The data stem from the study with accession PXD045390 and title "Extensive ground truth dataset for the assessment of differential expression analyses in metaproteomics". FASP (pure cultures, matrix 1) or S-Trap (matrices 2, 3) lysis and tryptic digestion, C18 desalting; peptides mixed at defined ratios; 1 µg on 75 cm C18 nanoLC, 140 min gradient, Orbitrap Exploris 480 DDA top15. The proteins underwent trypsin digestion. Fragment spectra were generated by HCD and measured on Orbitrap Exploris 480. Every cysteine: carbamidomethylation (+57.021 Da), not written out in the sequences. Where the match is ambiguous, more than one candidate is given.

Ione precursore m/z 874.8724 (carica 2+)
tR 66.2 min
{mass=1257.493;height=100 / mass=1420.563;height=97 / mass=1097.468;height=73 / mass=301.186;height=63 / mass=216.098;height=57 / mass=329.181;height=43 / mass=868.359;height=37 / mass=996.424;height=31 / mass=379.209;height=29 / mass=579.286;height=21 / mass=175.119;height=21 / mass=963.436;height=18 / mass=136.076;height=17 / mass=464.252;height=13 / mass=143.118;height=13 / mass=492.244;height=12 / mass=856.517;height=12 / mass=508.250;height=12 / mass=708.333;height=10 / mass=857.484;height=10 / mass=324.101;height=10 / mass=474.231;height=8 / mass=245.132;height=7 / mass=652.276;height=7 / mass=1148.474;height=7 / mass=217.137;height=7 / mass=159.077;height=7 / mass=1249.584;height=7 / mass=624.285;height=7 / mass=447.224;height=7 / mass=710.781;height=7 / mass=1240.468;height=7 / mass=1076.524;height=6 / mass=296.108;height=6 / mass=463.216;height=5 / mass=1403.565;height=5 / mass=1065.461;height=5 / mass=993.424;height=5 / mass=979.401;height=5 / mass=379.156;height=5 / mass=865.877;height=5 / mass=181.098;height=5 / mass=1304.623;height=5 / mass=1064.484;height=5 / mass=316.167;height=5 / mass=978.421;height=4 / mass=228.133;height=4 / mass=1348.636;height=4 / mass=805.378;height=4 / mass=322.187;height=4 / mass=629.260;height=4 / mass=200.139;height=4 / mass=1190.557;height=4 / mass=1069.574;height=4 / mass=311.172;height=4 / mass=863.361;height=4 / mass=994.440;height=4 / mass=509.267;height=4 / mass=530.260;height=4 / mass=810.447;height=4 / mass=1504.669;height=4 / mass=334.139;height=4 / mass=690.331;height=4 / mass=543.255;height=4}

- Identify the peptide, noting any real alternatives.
  TGGIYCTQCEAEGFR
Confidence: almost certain, 99%

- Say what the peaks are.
  * 136.076 = imm(Y)
* 159.077 = b2
* 175.119 = y1
* 216.098 = b3
* 228.133 = internal GGI
* 296.108 = internal YC-CO
* 301.186 = a4
* 311.172 = b4-H2O
* 322.187 = y2
* 324.101 = internal YC
* 329.181 = b4
* 334.139 = internal EGF
* 379.209 = y3
* 464.252 = a5
* 474.231 = b5-H2O
* 492.244 = b5
* 508.250 = y4
* 579.286 = y5
* 624.285 = a6
* 652.276 = b6
* 708.333 = y6
* 710.781 = y11(2+)
* 863.361 = b8-H2O
* 868.359 = y7
* 979.401 = y8-NH3
* 996.424 = y8
* 1097.468 = y9
* 1240.468 = y10-NH3
* 1257.493 = y10
* 1420.563 = y11

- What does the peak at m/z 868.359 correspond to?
  m/z 868.359 = y7; the last 7 residues (CEAEGFR), charge 1+.

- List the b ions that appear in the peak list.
  b2, b3, b4, b5 and b6.

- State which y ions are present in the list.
  y1, y2, y3, y4, y5, y6, y7, y8, y9, y10 and y11.